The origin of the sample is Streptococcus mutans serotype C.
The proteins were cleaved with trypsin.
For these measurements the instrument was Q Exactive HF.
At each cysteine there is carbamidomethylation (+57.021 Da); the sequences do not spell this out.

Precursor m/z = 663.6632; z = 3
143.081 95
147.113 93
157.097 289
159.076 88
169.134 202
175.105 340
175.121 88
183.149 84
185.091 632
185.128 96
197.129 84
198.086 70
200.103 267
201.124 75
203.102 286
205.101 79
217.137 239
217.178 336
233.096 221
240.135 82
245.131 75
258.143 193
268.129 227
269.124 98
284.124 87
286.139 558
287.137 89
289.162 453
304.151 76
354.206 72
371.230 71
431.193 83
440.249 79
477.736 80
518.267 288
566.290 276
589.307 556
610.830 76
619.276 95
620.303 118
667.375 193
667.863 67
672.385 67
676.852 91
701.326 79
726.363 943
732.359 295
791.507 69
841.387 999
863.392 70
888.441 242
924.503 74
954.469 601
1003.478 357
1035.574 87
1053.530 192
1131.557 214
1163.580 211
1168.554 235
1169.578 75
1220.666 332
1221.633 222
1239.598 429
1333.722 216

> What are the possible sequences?
* TTTTTMIADVLN(+0.98)HAGQSAR, high, 99%

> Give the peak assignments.
159.08,internal SA
175.11,a(2)+
175.12,y(1)+
185.09,b(2)-H2O+
185.13,internal IA
203.10,b(2)+
205.10,internal TM-CO
217.14,internal MI-CO
233.10,internal TM
245.13,internal MI
286.14,b(3)-H2O+
304.15,b(3)+
431.19,internal MIAD
477.74,y(9)++
518.27,y(5)+
589.31,y(6)+
619.28,b(6)-H2O+
620.30,y(12)++
676.85,y(13)++
726.36,y(7)+
732.36,b(7)-H2O+
841.39,y(8)+
954.47,y(9)+
1053.53,y(10)+
1168.55,y(11)+
1239.60,y(12)+

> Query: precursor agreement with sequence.
Calculated m/z 663.6617 implies an error of +2.2 ppm.

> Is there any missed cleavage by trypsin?
Missed sites: 0.

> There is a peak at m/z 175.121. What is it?
m/z 175.121 is labelled y(1)+, which refers to the last residue (R), charge 1+.

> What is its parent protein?
UDP-N-acetylmuramoylalanine--D-glutamate ligase (murD, Q8DVE3), residues 124 to 142.